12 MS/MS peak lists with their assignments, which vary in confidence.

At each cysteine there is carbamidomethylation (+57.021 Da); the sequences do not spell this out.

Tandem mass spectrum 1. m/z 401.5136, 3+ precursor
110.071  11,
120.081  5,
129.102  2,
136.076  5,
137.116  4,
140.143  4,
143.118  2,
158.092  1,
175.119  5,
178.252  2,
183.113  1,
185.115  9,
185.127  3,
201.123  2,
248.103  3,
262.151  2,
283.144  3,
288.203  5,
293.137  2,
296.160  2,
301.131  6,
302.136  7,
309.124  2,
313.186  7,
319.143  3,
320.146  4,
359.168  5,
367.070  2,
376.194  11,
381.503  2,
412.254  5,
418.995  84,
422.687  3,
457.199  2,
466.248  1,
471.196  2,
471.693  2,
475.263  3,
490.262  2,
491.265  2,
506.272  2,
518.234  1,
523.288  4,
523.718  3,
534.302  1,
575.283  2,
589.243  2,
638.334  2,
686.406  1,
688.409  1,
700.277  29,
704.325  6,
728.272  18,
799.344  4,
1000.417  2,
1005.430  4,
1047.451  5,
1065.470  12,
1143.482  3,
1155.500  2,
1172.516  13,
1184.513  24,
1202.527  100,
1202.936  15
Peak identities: 175.119 y1 +R, 262.151 y2 +S, 376.194 y3 +N, 475.263 y4 +V, 1065.470 y8, 301.131 b2 +HY, 728.272 b5 +FIE[Cation:Ca], 471.196 b7++ +VN, 158.092 y1-NH3, 359.168 y3-NH3, 1047.451 y8-H2O, 700.277 a5, 1202.527 precursor, 110.071 H immonium, 120.081 F immonium, 136.076 Y immonium
Proposed peptide: HYFIEVNSR plus a calcium ion in place of two protons (+37.947 Da), site not determined
Est. probability: 0.90

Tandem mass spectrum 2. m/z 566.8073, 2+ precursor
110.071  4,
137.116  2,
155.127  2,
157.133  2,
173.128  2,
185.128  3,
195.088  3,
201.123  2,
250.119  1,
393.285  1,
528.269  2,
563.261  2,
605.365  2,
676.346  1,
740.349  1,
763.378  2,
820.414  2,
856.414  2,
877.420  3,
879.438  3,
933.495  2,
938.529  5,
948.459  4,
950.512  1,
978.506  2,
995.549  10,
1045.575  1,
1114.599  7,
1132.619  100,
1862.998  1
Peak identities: 185.128 y1 +R[Label:13C(6)15N(4)], 938.529 y9, 995.549 y10 +G, 195.088 b2 +HG, 978.506 y10-NH3, 110.071 H immonium
Proposed peptide: HGGENVAAVLR[Label:13C(6)15N(4)]
Est. probability: 0.60

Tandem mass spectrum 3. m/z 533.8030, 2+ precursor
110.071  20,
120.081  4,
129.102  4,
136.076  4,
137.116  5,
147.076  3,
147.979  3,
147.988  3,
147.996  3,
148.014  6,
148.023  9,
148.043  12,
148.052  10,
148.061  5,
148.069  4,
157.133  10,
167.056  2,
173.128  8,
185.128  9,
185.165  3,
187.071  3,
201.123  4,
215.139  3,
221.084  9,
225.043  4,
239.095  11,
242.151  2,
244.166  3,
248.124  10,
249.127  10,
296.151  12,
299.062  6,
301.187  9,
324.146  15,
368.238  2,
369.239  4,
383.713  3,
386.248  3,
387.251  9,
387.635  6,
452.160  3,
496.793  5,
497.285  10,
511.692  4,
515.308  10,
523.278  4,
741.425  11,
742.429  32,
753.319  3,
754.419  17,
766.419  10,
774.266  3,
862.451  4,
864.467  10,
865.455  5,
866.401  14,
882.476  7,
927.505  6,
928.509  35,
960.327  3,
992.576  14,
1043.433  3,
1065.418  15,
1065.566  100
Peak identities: 497.285 y5, 754.419 y8 +GSL, 882.476 y9 +Q, 185.128 b2 +AL, 137.116 y1-H2O, 864.467 y9-H2O, 865.455 y9-NH3, 766.419 b9-NH3, 157.133 a2
Proposed peptide: ALQGSLGGVEK[Label:13C(6)15N(2)]
Est. probability: 0.65

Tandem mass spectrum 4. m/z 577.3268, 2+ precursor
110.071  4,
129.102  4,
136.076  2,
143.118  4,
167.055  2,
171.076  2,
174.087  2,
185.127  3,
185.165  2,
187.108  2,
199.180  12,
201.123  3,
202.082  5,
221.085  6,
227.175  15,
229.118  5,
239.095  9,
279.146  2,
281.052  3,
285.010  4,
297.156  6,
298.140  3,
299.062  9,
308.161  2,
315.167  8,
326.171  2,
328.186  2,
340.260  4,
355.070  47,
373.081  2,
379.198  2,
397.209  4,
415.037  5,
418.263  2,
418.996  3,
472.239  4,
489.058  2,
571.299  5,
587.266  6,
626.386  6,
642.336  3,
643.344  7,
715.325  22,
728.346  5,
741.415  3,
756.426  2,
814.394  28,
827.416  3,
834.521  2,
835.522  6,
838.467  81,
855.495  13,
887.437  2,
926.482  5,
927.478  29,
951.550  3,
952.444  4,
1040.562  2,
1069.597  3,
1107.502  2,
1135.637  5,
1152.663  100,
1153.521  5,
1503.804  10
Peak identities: 185.127 y1 +R[Label:13C(6)15N(4)], 472.239 y4 +ASE, 587.266 y5 +D, 715.325 y6 +Q, 814.394 y7 +V, 927.478 y8 +I, 1040.562 y9 +L, 227.175 b2 +LL, 340.260 b3 +I, 199.180 a2
Proposed peptide: LLIVQDASER[Label:13C(6)15N(4)]
Est. probability: 0.99

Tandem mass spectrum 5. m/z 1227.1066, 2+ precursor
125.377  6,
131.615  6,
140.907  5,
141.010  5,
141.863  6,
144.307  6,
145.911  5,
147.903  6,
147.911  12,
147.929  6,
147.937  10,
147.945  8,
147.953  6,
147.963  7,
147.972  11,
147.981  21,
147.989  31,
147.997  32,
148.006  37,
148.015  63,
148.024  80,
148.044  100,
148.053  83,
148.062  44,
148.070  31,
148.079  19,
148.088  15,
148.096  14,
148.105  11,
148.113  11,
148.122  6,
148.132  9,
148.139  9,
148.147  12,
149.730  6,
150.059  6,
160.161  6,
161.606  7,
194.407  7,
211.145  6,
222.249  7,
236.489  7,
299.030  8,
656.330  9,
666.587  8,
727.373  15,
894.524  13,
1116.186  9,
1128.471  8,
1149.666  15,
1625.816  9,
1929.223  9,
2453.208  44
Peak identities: 656.330 y6, 727.373 y7 +A, 1149.666 y11, 1625.816 y15, 211.145 b2 +IP, 2453.208 precursor
Proposed peptide: IPFYGSYTEMDPVIIASEGVEK[Label:13C(6)15N(2)]
Est. probability: 0.60

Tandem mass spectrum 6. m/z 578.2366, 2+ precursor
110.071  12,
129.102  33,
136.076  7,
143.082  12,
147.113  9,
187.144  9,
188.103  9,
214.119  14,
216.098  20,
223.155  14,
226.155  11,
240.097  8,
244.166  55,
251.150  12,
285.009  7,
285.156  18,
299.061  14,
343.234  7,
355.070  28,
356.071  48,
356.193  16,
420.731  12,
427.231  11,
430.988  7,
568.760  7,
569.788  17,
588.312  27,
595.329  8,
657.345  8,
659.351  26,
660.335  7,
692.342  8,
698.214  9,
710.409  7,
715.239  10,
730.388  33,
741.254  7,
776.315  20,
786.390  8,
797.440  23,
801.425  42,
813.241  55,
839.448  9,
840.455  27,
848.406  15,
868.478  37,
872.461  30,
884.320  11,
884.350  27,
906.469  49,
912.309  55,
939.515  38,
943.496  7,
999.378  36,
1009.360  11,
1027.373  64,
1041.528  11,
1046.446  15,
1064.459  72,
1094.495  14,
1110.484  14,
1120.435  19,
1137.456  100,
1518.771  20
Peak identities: 147.113 y1 +K, 244.166 y2 +P, 343.234 y3 +V, 884.350 y7, 999.378 y8 +D, 698.214 b6, 813.241 b7 +D, 912.309 b8 +V, 1009.360 b9 +P, 226.155 y2-H2O, 129.102 a2, 884.320 a8
Proposed peptide: GVDCDIDVPK, carrying a calcium ion in place of two protons (+37.947 Da) at an undetermined site
Est. probability: 0.90

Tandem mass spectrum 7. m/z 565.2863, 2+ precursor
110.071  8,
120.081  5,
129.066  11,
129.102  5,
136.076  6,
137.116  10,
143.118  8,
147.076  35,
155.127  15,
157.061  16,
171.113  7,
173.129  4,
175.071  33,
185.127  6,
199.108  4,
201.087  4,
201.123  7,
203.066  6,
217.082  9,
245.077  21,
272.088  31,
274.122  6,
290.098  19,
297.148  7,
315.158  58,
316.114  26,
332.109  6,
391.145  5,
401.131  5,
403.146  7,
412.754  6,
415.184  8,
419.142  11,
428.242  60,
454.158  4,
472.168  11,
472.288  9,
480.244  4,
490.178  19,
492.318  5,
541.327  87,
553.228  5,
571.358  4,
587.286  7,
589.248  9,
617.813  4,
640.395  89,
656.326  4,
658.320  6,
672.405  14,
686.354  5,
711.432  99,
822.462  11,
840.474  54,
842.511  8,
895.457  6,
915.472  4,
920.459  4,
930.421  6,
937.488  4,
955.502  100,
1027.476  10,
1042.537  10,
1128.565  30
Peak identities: 155.127 y1 +K[Label:13C(6)15N(2)], 315.158 y2 +C, 428.242 y3 +L, 541.327 y4 +I, 640.395 y5 +V, 711.432 y6 +A, 840.474 y7 +E, 955.502 y8 +D, 1042.537 y9 +S, 175.071 b2 +SS, 290.098 b3 +D, 419.142 b4 +E, 490.178 b5 +A, 589.248 b6 +V, 137.116 y1-H2O, 297.148 y2-H2O, 822.462 y7-H2O, 937.488 y8-H2O, 157.061 b2-H2O, 272.088 b3-H2O, 401.131 b4-H2O, 472.168 b5-H2O, 147.076 a2, 391.145 a4, 143.118 internal-AV-CO, 171.113 internal-AV, 201.087 internal-EA, 203.066 internal-SD, 217.082 internal-DE-CO, 245.077 internal-DE, 274.122 internal-LC, 316.114 internal-DEA, 332.109 internal-SDE, 403.146 internal-SDEA, 415.184 internal-DEAV
Proposed peptide: SSDEAVILCK[Label:13C(6)15N(2)]
Est. probability: 0.99

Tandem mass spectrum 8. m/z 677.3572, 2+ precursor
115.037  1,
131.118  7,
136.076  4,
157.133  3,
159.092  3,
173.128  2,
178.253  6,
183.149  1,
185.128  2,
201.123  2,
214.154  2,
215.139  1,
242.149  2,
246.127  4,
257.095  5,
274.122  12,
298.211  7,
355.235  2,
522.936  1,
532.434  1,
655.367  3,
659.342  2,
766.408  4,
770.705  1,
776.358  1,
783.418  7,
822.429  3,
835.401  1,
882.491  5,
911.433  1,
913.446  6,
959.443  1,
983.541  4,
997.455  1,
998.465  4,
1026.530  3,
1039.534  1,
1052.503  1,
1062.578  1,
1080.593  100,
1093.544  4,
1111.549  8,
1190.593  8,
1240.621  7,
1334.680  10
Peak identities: 185.128 y1 +R[Label:13C(6)15N(4)], 298.211 y2 +I, 655.367 y5 +LED, 783.418 y6 +Q, 882.491 y7 +V, 983.541 y8 +T, 1080.593 y9 +P, 1240.621 y10 +C, 274.122 b2 +LC, 1062.578 y9-H2O, 246.127 a2, 173.128 internal-TV-CO, 201.123 internal-TV, 214.154 internal-QL-CO, 242.149 internal-QL
Proposed peptide: LCPTVQLEDIR[Label:13C(6)15N(4)]
Est. probability: 0.99

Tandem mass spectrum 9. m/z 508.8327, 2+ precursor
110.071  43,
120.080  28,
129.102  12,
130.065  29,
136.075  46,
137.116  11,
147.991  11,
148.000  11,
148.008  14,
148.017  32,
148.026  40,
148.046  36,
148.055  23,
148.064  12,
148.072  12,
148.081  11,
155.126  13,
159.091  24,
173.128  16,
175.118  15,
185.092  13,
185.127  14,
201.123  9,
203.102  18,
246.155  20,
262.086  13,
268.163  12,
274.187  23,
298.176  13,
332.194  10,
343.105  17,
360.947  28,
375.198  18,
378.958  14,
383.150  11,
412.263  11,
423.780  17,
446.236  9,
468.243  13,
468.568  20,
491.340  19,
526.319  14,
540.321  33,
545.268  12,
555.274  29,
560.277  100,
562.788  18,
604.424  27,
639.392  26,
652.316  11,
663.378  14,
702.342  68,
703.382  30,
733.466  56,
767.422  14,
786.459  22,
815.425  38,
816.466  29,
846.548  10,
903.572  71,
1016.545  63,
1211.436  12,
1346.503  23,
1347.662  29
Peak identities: no ion series assigned
Proposed peptide: no peptide assigned

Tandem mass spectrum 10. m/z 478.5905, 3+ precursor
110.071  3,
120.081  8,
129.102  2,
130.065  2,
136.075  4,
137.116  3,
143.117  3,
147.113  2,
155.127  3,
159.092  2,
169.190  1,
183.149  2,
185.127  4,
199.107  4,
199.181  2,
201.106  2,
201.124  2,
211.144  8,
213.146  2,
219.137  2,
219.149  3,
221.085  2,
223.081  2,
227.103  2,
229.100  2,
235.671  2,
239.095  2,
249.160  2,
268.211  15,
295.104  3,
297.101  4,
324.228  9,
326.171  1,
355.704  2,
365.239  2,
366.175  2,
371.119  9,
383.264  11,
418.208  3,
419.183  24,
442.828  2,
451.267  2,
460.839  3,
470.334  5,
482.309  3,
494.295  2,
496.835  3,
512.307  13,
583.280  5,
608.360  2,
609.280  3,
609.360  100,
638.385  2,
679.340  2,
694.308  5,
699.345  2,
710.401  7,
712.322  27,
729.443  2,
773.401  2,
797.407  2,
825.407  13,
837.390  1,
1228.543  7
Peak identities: 185.127 y1 +R[Label:13C(6)15N(4)], 383.264 y3 +VV, 512.307 y4 +E, 609.360 y5 +P, 583.280 b4, 712.322 b5 +E, 825.407 b6 +L, 494.295 y4-H2O, 694.308 b5-H2O, 797.407 a6, 183.149 internal-LP-CO, 199.107 internal-PE-CO, 211.144 internal-LP, 227.103 internal-PE, 326.171 internal-PEV, 159.092 W immonium
Proposed peptide: K[Label:13C(6)15N(2)]MWEELPEVVR[Label:13C(6)15N(4)]
Est. probability: 0.99

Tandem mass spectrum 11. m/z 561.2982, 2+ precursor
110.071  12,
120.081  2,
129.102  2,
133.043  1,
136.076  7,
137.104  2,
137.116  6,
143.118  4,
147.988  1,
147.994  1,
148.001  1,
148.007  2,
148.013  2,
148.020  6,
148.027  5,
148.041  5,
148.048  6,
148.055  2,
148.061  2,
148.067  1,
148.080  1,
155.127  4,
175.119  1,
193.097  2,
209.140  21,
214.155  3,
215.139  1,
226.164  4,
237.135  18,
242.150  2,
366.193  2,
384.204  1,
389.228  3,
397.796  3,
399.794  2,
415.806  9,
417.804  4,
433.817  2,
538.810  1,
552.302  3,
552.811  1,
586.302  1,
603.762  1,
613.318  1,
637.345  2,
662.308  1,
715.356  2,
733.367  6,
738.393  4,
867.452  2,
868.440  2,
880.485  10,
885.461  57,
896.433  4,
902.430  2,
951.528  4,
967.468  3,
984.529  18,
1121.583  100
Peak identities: 155.127 y1 +K[Label:13C(6)15N(2)], 226.164 y2 +A, 389.228 y3 +Y, 637.345 y5 +TF, 738.393 y6 +T, 885.461 y7 +F, 984.529 y8 +V, 237.135 b2 +HV, 384.204 b3 +F, 586.302 b5 +TT, 733.367 b6 +F, 896.433 b7 +Y, 967.468 b8 +A, 137.116 y1-H2O, 867.452 y7-H2O, 868.440 y7-NH3, 366.193 b3-H2O, 715.356 b6-H2O, 209.140 a2, 1121.583 precursor, 110.071 H immonium, 120.081 F immonium, 136.076 Y immonium
Proposed peptide: HVFTTFYAK[Label:13C(6)15N(2)]
Est. probability: 0.99

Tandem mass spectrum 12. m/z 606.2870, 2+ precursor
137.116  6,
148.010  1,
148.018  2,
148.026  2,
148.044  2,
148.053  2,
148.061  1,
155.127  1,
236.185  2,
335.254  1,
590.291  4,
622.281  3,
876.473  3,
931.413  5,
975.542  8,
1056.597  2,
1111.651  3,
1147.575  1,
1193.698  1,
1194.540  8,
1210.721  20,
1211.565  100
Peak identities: 590.291 y5, 931.413 y8 +PED, 622.281 b5, 1211.565 precursor
Proposed peptide: NR[Label:13C(6)15N(4)]PEDYQGGR[Label:13C(6)15N(4)]
Est. probability: 0.50

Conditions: Sample from Homo sapiens. enzyme=trypsin. The instrument in this experiment was Orbitrap Fusion Lumos. Multiply charged fragments may be listed at their singly charged m/z, since the data were charge-deconvoluted.